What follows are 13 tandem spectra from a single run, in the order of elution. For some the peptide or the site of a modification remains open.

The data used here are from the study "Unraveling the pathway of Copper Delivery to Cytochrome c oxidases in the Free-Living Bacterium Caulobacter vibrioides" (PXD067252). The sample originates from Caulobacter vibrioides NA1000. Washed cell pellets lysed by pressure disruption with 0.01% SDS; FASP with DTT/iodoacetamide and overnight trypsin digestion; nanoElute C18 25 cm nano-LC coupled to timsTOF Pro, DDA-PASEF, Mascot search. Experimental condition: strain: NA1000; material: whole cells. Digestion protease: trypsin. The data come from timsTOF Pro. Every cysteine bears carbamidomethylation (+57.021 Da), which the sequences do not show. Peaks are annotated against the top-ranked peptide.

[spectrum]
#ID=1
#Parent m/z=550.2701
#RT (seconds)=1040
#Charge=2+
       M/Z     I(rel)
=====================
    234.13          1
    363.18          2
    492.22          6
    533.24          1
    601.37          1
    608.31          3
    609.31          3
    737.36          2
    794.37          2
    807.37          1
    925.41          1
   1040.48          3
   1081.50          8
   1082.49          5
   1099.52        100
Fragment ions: nothing assigned
Best hit: no reliable match
Observed mass: 1098.526 Da

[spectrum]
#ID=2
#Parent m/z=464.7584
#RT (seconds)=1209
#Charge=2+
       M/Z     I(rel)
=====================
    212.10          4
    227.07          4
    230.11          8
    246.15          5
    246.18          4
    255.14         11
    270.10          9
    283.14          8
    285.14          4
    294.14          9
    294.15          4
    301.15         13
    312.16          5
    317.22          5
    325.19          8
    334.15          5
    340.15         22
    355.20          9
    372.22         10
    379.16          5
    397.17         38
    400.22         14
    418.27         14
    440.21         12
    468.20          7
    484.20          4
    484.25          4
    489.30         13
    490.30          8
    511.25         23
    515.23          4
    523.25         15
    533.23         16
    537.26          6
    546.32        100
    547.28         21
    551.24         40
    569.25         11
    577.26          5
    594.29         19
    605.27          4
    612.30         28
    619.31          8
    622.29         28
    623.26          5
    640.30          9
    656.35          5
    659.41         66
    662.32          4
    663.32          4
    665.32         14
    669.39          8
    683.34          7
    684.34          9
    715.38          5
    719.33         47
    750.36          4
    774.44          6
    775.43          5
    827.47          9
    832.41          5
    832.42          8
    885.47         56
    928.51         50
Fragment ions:
y2	246.18
y3	317.22
y4	418.27
y5	489.30
y6	546.32
y7	659.41
y8	774.44
b3	270.10
b5	440.21
b6	511.25
b7	612.30
b8	683.34
b7-H2O	594.29
b8-H2O	665.32
p	928.51
int. GAT	230.11
int. GATA	301.15
int. T[-18.0106]DL	312.16
Best hit: AT[-18.0106]DLGATAVK
P(correct): 85%
Elemental formula: C40H69N11O14 | Intensity explained: 43% | Observed mass: 927.502 Da

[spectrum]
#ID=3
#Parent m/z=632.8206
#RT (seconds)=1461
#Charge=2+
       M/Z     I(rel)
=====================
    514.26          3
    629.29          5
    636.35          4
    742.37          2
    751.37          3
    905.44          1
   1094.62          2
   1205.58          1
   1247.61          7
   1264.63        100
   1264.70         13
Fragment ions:
y5	636.35
y6	751.37
b4	514.26
b5	629.29
b6	742.37
b7	905.44
p	1264.63
Best hit: RELDDLYQGR
P(correct): 90%
Elemental formula: C53H85N17O19 | Intensity explained: 83% | Observed mass: 1263.627 Da

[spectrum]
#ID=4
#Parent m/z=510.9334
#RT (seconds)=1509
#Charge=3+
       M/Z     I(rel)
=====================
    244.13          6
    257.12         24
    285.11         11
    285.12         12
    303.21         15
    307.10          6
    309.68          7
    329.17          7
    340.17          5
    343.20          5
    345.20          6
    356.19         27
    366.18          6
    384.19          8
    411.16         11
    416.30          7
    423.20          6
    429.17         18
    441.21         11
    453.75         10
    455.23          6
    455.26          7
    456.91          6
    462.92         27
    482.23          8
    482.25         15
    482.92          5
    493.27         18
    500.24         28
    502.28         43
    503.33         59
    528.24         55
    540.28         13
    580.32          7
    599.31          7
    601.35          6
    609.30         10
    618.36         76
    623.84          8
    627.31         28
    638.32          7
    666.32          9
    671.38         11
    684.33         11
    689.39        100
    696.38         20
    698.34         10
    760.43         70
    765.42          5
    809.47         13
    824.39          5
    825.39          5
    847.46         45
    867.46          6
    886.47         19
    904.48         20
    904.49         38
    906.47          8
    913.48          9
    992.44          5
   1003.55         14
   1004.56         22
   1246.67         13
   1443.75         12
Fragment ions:
y2	303.21
y3	416.30
y4	503.33
y5	618.36
y5++	309.68
y6	689.39
y6++	345.20
y7	760.43
y8	847.46
y9	904.49
y10	1003.55
y10++	502.28
y12++	580.32
y13	1246.67
y13++	623.84
b4	285.12
b6	429.17
b7	528.24
b8	627.31
b9	684.33
y6-H2O	671.38
y9-H2O	886.47
y10-H2O++	493.27
y16-H2O	1443.75
b6-H2O	411.16
b8-H2O	609.30
b9-H2O	666.32
b11-H2O	824.39
a7	500.24
a8	599.31
int. SGV	244.13
int. SGVV	343.20
b11-H2O isotope	825.39
Best hit: S[-18.0106]GSASGVVGSAADSLKR
P(correct): 45%
Next best: SGS[-18.0106]ASGVVGSAADSLKR (confidence 45%)
Observed mass: 1529.778 Da

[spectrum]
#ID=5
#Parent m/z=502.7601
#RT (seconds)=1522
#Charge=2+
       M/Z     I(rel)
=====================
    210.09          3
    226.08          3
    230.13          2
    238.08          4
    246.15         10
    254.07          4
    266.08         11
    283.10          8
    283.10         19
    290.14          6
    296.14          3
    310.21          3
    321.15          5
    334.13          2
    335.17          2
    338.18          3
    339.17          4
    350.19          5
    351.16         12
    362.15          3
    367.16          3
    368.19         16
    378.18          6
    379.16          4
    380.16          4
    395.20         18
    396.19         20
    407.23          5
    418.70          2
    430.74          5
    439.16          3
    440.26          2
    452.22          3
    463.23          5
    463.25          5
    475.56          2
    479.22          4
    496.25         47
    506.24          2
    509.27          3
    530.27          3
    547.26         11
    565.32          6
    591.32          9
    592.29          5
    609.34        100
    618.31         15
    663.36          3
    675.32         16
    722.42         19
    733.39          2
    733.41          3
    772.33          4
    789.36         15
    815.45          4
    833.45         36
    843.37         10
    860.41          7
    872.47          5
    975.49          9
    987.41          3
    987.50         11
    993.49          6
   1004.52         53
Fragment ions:
y2	338.18
y3	395.20
y4	496.25
y5	609.34
y6	722.42
b3	283.10
b4	396.19
b5	509.27
y2-NH3	321.15
y4-NH3	479.22
y7-NH3	833.45
b3-NH3	266.08
b4-H2O	378.18
b4-NH3	379.16
a4	368.19
p	1004.52
int. D[-18.0106]Q	226.08
int. D[-18.0106]QI	339.17
Best hit: GD[-18.0106]QIITGYR
P(correct): 85%
Elemental formula: C44H69N13O14 | Intensity explained: 59% | Observed mass: 1003.506 Da

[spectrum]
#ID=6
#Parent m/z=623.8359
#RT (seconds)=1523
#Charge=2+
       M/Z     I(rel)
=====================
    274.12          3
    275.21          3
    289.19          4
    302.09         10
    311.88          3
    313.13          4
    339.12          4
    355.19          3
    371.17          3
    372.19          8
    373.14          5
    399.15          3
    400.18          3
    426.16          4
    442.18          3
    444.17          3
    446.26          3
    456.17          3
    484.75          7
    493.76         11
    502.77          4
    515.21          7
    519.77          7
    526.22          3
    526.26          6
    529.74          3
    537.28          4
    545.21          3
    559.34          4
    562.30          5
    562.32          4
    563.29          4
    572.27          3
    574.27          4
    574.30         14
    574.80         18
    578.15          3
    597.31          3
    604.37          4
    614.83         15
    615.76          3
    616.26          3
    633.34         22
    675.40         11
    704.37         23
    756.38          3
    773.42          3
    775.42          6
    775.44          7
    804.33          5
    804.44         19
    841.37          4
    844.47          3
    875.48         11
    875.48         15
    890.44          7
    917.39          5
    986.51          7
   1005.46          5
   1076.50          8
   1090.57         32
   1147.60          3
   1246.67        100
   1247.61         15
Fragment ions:
y2	275.21
y5	604.37
y6	675.40
y7	804.44
y8	875.48
y10	1090.57
y11	1147.60
y11++	574.30
b4	372.19
b6	572.27
y9-NH3	986.51
y9-NH3++	493.76
y10-NH3++	537.28
b9-H2O	841.37
p-H2O++	614.83
p	1246.67
int. QAEA	400.18
y11++ isotope	574.80
Best hit: VGSQAEAESIKK
P(correct): 99%
Elemental formula: C52H91N15O20 | Intensity explained: 52% | Observed mass: 1245.657 Da

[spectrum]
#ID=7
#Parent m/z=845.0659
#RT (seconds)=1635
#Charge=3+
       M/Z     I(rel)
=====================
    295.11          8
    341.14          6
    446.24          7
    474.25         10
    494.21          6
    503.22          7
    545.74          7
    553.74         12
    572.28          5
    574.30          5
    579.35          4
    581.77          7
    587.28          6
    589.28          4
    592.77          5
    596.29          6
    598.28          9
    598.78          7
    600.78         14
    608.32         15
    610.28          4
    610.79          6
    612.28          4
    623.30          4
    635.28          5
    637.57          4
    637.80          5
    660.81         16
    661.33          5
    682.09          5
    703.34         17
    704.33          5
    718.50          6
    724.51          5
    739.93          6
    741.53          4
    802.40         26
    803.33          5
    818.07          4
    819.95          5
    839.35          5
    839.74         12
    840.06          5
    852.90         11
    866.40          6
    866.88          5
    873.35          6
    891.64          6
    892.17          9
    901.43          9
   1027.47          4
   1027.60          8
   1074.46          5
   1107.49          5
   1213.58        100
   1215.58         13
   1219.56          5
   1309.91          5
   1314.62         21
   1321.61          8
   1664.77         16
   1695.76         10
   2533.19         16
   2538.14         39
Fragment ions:
y4	446.24
y5	574.30
y6	703.34
y7	802.40
y11	1213.58
y12	1314.62
y17++	901.43
b9++	503.22
b10++	553.74
b11	1219.56
b11++	610.28
b12++	660.81
b16++	866.40
y11-H2O++	598.28
y11-NH3++	598.78
b9-H2O++	494.21
p	2533.19
int. PDQ	341.14
b11++ isotope	610.79
Best hit: KAM[+15.9949]EQQN[+0.9840]GTTLTPDQAVEQGVDR
P(correct): 80%
Observed mass: 2532.176 Da

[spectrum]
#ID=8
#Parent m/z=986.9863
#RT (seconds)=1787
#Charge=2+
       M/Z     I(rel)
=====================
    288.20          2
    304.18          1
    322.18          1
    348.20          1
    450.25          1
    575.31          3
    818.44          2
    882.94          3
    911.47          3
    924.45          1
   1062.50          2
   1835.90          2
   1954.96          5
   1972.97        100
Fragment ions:
y2	288.20
y5	575.31
y7	818.44
y9	1062.50
y16++	882.94
y17	1835.90
b3	322.18
b9	911.47
b3-H2O	304.18
p	1972.97
Best hit: HALGANSFIEDKDTGELR
P(correct): 90%
Elemental formula: C84H133N25O30 | Intensity explained: 93% | Observed mass: 1971.958 Da

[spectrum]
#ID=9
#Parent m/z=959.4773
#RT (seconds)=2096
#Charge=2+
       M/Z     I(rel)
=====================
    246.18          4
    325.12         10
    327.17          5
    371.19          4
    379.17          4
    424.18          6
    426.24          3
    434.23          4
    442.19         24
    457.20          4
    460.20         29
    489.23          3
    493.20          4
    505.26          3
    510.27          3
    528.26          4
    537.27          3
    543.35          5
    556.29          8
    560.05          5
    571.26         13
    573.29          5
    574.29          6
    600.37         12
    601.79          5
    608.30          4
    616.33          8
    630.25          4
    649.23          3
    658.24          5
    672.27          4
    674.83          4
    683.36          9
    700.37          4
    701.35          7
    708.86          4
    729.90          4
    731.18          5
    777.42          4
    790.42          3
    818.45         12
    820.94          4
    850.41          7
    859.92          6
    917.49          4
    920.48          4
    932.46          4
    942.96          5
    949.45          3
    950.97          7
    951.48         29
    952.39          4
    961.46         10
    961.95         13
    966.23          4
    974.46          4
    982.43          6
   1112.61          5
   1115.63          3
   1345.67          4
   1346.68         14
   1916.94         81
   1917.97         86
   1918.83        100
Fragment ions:
y2	246.18
y5	543.35
y6	600.37
y8	818.45
y14	1345.67
b5	460.20
b6	573.29
b8	701.35
y17-H2O++	820.94
b5-H2O	442.19
p-NH3++	950.97
p	1917.97
Best hit: N[+0.9840]GSTVIAGDGQVSMGPTVVK
P(correct): 70%
Observed mass: 1916.940 Da

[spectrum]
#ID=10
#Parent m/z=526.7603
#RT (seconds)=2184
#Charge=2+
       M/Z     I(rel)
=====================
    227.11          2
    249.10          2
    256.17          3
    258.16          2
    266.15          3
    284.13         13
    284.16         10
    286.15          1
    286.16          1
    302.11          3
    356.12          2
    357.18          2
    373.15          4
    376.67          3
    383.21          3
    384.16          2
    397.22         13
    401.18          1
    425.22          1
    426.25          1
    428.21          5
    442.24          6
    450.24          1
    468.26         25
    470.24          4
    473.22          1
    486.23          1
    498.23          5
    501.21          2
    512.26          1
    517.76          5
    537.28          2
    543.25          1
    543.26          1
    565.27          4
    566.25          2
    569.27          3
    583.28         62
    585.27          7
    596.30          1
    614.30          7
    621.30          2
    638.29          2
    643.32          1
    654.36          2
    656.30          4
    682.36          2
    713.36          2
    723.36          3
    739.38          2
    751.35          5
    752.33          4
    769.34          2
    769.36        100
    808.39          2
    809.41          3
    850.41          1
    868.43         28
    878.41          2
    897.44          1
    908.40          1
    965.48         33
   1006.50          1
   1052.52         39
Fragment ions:
y2	227.11
y3	284.13
y4	397.22
y5	468.26
y6	583.28
y7	769.36
y8	868.43
y9	965.48
b3	284.16
b4	470.24
b5	585.27
b6	656.30
b9	897.44
y6-H2O	565.27
y7-H2O	751.35
y8-H2O	850.41
b3-H2O	266.15
b6-H2O	638.29
b8-H2O	808.39
a3	256.17
a4	442.24
p-H2O++	517.76
p	1052.52
int. WD	302.11
int. DALG	357.18
int. WDA	373.15
int. PVW	383.21
int. VWD	401.18
int. WDAL	486.23
int. PVWD	498.23
int. PVWDA	569.27
int. PVWDAL	682.36
Best hit: SPVWDALGAH
P(correct): 99%
Elemental formula: C48H69N13O14 | Intensity explained: 86% | Observed mass: 1051.506 Da

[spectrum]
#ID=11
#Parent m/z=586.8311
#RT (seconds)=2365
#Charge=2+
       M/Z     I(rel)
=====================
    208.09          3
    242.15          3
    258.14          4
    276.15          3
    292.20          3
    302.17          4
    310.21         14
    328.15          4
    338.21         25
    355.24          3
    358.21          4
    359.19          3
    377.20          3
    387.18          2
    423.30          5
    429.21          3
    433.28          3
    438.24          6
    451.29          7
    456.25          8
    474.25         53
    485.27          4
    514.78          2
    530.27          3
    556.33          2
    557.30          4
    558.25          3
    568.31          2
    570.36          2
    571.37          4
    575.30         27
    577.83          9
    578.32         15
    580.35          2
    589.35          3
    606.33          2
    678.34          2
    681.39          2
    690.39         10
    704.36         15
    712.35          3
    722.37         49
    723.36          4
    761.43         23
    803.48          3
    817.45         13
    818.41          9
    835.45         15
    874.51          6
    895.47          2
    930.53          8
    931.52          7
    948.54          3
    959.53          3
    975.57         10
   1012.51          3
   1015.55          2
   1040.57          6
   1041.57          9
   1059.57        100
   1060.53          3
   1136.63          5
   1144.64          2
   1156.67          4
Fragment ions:
y2	276.15
y3	377.20
y4	474.25
y5	575.30
y6	722.37
y7	835.45
y8	948.54
y9	1059.57
b3	338.21
b4	451.29
y2-H2O	258.14
y3-H2O	359.19
y4-H2O	456.25
y5-H2O	557.30
y6-H2O	704.36
y7-H2O	817.45
y8-H2O	930.53
y8-NH3	931.52
y9-H2O	1041.57
b2-NH3	208.09
b4-H2O	433.28
b5-H2O	580.35
b6-H2O	681.39
a3	310.21
a4	423.30
p-H2O++	577.83
p-NH3++	578.32
int. PTE	328.15
int. Q[-17.0265]LLF	485.27
Best hit: LQ[-17.0265]LLFTPTEK
P(correct): 75%
Observed mass: 1171.648 Da

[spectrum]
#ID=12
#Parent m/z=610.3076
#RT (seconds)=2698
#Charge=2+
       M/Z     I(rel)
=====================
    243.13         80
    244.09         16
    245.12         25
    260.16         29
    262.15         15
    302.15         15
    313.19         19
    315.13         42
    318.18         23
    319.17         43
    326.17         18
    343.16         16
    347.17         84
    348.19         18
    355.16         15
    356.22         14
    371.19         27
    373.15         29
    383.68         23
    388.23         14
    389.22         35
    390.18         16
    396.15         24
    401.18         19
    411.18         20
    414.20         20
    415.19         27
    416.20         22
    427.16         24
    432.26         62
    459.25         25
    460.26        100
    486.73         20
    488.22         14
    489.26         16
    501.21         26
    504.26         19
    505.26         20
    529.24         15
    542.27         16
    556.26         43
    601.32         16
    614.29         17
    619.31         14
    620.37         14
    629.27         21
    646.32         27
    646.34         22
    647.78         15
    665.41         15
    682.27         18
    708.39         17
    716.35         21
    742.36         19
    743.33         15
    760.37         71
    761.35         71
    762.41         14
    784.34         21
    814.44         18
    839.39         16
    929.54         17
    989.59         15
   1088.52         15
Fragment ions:
y2	260.16
y3	388.23
y4	459.25
y6	760.37
b4	347.17
b5	460.26
b6	646.34
b7	761.35
b10	1088.52
y2-NH3	243.13
y3-NH3	371.19
y6-H2O	742.36
y6-NH3	743.33
a4	319.17
a5	432.26
int. DAQ	315.13
int. GFI	318.18
int. WDA	373.15
int. AGFI	389.22
int. WDAQ	501.21
int. GFIW	504.26
Best hit: AAGFIWDAQQL
P(correct): 99%
Elemental formula: C57H82N14O16 | Intensity explained: 51% | Observed mass: 1218.601 Da

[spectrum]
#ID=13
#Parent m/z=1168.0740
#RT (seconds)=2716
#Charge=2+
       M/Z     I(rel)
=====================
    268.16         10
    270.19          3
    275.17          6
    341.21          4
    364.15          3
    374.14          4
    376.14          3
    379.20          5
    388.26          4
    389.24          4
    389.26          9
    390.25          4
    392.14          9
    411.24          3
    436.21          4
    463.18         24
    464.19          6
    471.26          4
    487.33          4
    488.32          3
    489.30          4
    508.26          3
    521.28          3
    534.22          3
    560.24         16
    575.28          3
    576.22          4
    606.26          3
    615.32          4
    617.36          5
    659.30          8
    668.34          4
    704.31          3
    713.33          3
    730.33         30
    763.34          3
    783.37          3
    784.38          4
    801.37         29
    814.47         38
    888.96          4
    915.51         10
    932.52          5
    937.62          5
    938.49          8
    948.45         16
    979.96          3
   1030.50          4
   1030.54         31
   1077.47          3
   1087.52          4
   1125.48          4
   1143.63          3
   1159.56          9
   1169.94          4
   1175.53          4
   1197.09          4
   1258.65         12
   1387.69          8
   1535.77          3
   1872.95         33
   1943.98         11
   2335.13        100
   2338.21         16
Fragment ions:
y2	275.17
y3	388.26
y4	487.33
y7	814.47
y8	915.51
y9	1030.54
y10	1143.63
y11	1258.65
y12	1387.69
y17	1872.95
y18	1943.98
b3	392.14
b4	463.18
b5	560.24
b6	659.30
b7	730.33
b8	801.37
b9	948.45
b3-H2O	374.14
b8-H2O	783.37
a3	364.15
p-NH3++	1159.56
p	2335.13
int. APV	268.16
int. PVAAFE	615.32
Best hit: DFEAPVAAFEDIDTPTQ[+0.9840]VIQK
P(correct): 95%
Elemental formula: C105H159N23O37 | Intensity explained: 72% | Observed mass: 2334.133 Da